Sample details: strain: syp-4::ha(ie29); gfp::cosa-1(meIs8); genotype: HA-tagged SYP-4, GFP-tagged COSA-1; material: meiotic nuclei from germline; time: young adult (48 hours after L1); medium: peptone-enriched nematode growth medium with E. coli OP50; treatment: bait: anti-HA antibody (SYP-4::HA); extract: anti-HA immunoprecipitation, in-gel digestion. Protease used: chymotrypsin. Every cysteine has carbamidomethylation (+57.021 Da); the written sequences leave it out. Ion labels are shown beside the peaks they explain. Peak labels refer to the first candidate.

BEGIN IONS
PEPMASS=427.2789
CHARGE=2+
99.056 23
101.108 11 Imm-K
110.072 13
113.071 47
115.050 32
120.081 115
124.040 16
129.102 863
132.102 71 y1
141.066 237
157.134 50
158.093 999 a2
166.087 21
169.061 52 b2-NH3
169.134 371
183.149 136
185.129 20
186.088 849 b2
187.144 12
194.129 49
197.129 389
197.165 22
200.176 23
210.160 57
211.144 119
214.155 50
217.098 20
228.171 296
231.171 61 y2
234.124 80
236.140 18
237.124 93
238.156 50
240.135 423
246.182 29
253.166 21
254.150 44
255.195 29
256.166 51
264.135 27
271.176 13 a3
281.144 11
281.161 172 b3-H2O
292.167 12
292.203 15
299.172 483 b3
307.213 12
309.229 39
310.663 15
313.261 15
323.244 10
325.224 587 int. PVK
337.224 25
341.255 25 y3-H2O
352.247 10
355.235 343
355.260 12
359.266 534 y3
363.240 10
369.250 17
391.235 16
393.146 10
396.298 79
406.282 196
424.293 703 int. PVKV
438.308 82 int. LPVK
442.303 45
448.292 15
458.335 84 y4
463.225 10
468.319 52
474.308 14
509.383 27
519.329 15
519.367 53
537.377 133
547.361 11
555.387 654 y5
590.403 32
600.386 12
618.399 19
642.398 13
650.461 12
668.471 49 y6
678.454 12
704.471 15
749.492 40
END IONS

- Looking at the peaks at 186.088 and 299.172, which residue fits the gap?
  Observed 113.084, residue mass 113.084, matched to leucine or isoleucine (L/I).

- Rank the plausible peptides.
  NALPVKVL
Match probability: 99%

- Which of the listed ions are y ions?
  y1, y2, y3, y4, y5 and y6.

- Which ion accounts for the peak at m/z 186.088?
  That's b2 at m/z 186.088, in other words the first 2 residues (NA), charge 1+.

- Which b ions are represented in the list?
  b2 and b3.

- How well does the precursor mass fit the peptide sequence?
  Referenced to the computed m/z of 427.2789, the error is 0.0 ppm.